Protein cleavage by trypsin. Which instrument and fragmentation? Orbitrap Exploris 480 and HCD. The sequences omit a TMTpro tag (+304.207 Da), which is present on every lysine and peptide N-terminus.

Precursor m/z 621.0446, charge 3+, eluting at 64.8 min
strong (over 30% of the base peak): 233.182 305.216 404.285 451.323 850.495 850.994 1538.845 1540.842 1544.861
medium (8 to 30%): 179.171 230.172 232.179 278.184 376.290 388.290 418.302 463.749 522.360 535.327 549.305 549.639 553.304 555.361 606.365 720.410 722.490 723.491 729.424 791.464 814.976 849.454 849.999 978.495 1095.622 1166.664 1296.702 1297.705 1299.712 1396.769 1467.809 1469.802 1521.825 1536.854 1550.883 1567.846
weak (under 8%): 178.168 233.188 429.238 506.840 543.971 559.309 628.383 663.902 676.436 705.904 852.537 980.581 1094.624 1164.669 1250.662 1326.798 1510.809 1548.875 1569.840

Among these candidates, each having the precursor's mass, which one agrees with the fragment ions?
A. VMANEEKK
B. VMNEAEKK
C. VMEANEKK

Choice A (VMANEEKK).

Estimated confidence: high
Peak annotations:
- 305.216: tag ion
- 376.290: a1
- 404.285: b1
- 451.323: y1
- 506.840: y3^2
- 535.327: b2
- 606.365: b3
- 628.383: y5^2
- 663.902: y6^2
- 705.904: b7^2
- 720.410: b4
- 729.424: y7^2
- 849.454: b5
- 978.495: b6
- 1326.798: y6